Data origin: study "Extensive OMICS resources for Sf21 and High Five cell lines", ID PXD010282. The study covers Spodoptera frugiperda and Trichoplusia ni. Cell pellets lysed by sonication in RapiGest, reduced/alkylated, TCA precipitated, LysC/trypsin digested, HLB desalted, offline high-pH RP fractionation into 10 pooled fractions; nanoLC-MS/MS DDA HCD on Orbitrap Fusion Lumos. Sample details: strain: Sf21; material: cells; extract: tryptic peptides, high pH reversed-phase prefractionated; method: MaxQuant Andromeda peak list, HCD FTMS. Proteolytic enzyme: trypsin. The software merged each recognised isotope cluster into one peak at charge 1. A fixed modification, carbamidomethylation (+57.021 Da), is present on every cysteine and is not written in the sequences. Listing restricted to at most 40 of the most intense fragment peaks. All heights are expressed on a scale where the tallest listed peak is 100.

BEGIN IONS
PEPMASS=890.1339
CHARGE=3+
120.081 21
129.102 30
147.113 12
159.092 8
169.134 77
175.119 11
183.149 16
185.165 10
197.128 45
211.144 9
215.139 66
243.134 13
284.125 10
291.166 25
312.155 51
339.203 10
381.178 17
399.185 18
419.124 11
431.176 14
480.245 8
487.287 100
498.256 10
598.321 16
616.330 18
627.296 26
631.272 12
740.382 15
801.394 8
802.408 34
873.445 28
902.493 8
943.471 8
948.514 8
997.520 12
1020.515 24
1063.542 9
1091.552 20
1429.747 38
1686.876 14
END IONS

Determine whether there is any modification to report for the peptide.
No.

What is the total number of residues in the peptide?
24 residues long.

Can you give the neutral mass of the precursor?
Using (m/z − 1.00728) × 3, the mass is 2667.380 Da.

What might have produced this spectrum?
EIPVDSVEIKEPIQAFAWEPVGSK - 99%

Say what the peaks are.
imm. F (120.08); y1-18 (129.10); y1 (147.11); imm. W (159.09); int(PV-28) (169.13); int(IP-28) (183.15); int(PV) (197.13); int(IP) (211.14); a2 (215.14); b2 (243.13); y3 (291.17); int(PVD) (312.16); int(PIQ) (339.20); int(PVDS) (399.19); int(DSVE) (431.18); y5 (487.29); int(PVDSV) (498.26); y6-18 (598.32); y6 (616.33); int(PVDSVE) (627.30); b7 (740.38); y7 (802.41); y8 (873.45); y9 (1020.52); y10 (1091.55); y13 (1429.75); y15 (1686.88)

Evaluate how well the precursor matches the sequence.
The calculated m/z is 890.1338, so the error is +0.1 ppm.

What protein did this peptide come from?
Eukaryotic translation initiation factor 3 subunit B (LOC118264488, A0A2H1VIP1, Spodoptera frugiperda), residues 438 to 461.